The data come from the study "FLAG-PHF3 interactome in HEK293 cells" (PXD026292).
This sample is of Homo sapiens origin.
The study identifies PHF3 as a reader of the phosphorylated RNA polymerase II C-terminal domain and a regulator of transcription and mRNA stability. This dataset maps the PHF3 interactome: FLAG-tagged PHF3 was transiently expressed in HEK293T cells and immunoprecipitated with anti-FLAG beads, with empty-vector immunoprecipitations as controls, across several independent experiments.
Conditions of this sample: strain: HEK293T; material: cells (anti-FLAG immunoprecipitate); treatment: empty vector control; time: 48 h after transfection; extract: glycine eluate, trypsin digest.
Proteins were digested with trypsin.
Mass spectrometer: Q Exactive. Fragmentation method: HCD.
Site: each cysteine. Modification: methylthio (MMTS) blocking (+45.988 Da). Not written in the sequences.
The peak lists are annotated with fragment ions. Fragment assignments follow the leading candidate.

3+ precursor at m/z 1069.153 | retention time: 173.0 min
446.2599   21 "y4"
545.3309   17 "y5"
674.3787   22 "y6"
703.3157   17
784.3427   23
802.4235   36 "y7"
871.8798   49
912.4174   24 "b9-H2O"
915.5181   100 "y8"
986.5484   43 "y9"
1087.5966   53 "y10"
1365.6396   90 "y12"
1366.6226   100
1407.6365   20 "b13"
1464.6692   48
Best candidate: SSPSFSSLHYQDAGNYVCETALQEVEGLK [strong, 90%]
Elemental formula: C138H209N35O49S2
Monoisotopic mass: 3204.4380 Da
Cleavages seen: 9 of 28
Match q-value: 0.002
Source protein: CD166 antigen (ALCAM, Q13740)
Stretches of unproven order: S1-A13, G14-V17, C18-E19, E26-K29